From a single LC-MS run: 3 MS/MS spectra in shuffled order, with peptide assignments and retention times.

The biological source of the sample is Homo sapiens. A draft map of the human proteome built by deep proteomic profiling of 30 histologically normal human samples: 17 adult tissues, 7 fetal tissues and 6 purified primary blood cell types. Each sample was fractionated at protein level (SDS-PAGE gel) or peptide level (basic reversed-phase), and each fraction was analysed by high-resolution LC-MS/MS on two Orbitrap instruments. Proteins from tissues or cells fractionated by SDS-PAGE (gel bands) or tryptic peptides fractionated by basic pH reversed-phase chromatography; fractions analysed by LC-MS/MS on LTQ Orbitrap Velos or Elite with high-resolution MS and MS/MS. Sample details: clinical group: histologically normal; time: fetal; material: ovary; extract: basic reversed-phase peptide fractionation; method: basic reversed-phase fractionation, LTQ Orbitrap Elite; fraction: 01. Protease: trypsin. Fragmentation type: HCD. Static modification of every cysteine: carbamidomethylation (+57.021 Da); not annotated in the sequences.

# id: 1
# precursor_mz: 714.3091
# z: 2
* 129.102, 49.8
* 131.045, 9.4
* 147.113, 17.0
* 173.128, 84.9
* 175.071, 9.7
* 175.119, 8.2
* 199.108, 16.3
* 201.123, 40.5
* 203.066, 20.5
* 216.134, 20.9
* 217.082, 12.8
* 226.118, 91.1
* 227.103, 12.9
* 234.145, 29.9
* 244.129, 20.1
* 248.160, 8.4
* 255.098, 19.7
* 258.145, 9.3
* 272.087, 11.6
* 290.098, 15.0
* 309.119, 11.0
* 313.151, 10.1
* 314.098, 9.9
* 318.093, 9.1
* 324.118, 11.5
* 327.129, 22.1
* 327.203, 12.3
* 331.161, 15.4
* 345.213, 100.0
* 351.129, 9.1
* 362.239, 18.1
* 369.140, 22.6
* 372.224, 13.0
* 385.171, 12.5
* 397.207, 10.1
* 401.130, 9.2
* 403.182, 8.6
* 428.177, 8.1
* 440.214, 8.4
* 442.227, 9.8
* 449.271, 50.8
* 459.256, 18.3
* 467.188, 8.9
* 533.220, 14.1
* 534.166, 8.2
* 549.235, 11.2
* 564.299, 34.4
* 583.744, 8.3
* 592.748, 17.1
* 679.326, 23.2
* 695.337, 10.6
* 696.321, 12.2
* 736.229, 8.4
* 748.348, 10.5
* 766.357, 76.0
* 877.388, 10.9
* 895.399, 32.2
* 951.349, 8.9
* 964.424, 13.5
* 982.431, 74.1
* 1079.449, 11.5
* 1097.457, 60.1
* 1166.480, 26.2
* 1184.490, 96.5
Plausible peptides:
- (+43.01)-SLSDSESDDSKSK (prob. 99%)
Peak labels: 129.102 -> y1-H2O, 131.045 -> b1, 147.113 -> y1, 173.128 -> int LS-CO, 175.071 -> int SD-CO, 201.123 -> int LS, 203.066 -> int SD, 216.134 -> a2, 217.082 -> int SE, 226.118 -> b2-H2O, 234.145 -> y2, 244.129 -> b2, 272.087 -> int SDS-H2O, 290.098 -> int SDS, 313.151 -> b3-H2O, 318.093 -> int SDD, 331.161 -> b3, 345.213 -> y3-NH3, 362.239 -> y3, 403.182 -> int LSDS, 428.177 -> b4-H2O, 449.271 -> y4, 533.220 -> b5, 549.235 -> y10++, 564.299 -> y5, 583.744 -> y11-H2O++, 592.748 -> y11++, 679.326 -> y6, 748.348 -> y7-H2O, 766.357 -> y7, 877.388 -> y8-H2O, 895.399 -> y8, 964.424 -> y9-H2O, 982.431 -> y9, 1079.449 -> y10-H2O, 1097.457 -> y10, 1166.480 -> y11-H2O, 1184.490 -> y11
Recorded at 14.0 min

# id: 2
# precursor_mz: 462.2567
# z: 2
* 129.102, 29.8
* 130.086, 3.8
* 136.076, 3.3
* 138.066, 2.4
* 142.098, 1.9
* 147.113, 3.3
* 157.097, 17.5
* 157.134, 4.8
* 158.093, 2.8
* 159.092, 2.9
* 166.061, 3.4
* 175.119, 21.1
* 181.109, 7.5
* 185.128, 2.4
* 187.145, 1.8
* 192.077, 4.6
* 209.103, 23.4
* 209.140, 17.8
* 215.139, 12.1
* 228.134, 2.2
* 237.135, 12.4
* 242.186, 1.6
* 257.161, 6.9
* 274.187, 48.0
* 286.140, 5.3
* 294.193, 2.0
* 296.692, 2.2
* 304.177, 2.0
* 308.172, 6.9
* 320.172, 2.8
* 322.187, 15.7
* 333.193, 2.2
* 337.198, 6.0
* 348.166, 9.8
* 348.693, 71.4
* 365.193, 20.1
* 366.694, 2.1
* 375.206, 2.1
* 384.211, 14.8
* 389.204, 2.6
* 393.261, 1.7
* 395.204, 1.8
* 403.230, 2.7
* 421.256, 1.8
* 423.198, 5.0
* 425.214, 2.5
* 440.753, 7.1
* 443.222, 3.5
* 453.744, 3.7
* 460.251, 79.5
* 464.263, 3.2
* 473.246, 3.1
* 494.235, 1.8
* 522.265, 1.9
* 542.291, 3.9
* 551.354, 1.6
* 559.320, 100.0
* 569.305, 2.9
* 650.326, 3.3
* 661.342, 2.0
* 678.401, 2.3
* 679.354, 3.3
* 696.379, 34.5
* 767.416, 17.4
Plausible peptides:
- (+43.01)-LAHVGEVR (prob. 99%)
Peak labels: 129.102 -> a1, 157.097 -> b1, 158.093 -> y1-NH3, 175.119 -> y1, 181.109 -> int AH-CO, 209.103 -> int AH, 209.140 -> int HV-CO, 228.134 -> b2, 237.135 -> int HV, 257.161 -> y2-NH3, 274.187 -> y2, 286.140 -> int VGE, 308.172 -> int AHV, 337.198 -> a3, 348.693 -> y6++, 365.193 -> b3, 384.211 -> y7++, 403.230 -> y3, 423.198 -> int HVGE, 443.222 -> y4-NH3, 453.744 -> precursor-NH3++, 460.251 -> y4, 464.263 -> b4, 542.291 -> y5-NH3, 559.320 -> y5, 650.326 -> b6, 679.354 -> y6-NH3, 696.379 -> y6, 767.416 -> y7
Recorded at 36.6 min

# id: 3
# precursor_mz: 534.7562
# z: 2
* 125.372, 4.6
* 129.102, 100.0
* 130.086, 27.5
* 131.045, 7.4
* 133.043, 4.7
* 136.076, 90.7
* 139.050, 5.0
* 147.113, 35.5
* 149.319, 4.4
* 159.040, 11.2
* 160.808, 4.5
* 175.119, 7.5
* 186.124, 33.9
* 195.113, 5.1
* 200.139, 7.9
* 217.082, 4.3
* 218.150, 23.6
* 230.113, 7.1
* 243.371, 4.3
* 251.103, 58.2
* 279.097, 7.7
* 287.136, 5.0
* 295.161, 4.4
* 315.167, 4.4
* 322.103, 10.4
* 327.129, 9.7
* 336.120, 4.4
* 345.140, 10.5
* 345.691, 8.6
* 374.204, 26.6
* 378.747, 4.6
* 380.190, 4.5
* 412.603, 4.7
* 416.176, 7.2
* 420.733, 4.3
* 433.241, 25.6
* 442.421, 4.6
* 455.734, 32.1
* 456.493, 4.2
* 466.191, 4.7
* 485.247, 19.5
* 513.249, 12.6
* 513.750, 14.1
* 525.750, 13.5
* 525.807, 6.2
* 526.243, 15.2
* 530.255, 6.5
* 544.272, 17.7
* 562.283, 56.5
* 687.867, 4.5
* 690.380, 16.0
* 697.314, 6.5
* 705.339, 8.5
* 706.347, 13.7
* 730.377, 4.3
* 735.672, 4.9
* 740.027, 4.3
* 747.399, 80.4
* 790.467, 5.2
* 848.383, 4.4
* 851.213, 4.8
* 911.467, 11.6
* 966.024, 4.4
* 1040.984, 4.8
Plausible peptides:
- (+43.01)-DYGKESQAK (prob. 90%)
Peak labels: 129.102 -> y1-H2O, 130.086 -> y1-NH3, 131.045 -> a1, 136.076 -> immonium Y, 147.113 -> y1, 159.040 -> b1, 186.124 -> int GK, 200.139 -> y2-H2O, 217.082 -> int ES, 218.150 -> y2, 287.136 -> int SQA, 315.167 -> int GKE, 322.103 -> b2, 327.129 -> int ESQ-H2O, 345.140 -> int ESQ, 345.691 -> y6++, 374.204 -> y7++, 416.176 -> int ESQA, 433.241 -> y4, 455.734 -> y8++, 525.750 -> precursor-H2O++, 526.243 -> precursor-NH3++, 544.272 -> y5-H2O, 562.283 -> y5, 690.380 -> y6, 730.377 -> y7-NH3, 747.399 -> y7
Recorded at 12.1 min